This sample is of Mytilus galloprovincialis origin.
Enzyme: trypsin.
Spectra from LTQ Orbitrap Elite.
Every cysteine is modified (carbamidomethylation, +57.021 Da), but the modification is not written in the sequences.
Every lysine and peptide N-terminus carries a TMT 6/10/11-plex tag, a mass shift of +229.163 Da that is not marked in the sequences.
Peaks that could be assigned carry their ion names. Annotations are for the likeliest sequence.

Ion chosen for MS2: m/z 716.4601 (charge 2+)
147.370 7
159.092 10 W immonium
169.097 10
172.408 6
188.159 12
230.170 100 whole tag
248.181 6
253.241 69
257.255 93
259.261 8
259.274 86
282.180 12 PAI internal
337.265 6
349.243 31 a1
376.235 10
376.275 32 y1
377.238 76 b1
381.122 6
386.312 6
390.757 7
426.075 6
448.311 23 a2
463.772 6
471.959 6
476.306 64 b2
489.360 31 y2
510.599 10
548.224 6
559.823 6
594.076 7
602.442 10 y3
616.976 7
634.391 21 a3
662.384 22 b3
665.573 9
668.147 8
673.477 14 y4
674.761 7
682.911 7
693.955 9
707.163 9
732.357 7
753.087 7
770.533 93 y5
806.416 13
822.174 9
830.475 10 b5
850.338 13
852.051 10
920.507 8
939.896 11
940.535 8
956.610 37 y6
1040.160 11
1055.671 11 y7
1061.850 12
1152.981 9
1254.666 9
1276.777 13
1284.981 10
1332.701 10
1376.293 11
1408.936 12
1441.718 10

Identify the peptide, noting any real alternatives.
1. FVWPAILK, secure

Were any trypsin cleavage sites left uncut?
It has none.

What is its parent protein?
Erythrocyte membrane protein band 4.1 (MGAL_10B088101, A0A8B6FT17), residues 418 to 425.